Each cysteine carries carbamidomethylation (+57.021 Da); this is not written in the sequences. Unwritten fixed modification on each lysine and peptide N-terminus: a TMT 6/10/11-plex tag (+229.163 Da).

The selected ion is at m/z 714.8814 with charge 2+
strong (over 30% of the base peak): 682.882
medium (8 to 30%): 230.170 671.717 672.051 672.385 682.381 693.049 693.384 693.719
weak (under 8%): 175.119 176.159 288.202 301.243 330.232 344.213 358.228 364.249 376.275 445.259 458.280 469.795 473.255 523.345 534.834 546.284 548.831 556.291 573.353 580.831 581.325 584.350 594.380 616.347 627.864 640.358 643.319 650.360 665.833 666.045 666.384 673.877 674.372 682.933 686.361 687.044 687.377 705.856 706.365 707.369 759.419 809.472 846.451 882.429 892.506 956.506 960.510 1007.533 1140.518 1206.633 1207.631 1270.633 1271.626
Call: QDM(ox)SQAFK (highly likely, 90%)
Modifications: oxidation on M3
Molecular formula: C56[13C]8H103N13[15N]2O19S
Error: -0.1 ppm
Intensity explained: 46%
Cleavages seen: 6 of 7
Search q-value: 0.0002
Source protein: Phosphate uptake regulator PhoU (DQK91_12530, A0A6P1ZI39)
Position in protein: 141-148
Species: Oceanidesulfovibrio marinus
Order taken from the database: S4-Q5
Ion assignments: cleaved tag 230.170 | a1 330.232 | b1 358.228 | y1 376.275 | a2 445.259 | b2 473.255 | y2 523.345 | b3-CH4SO 556.291 | y3 594.380 | precursor-CH4SO²⁺ 682.882 | precursor-NH3²⁺ 706.365 | y5 809.472 | y6-CH4SO 892.506 | y6 956.506 | y7-CH4SO 1007.533

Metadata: This one is from Oceanidesulfovibrio marinus. The sample: run type: fraction series; strain: CS1; material: cells. Digestion protease: trypsin. Recorded with HCD fragmentation (instrument: Q Exactive Plus).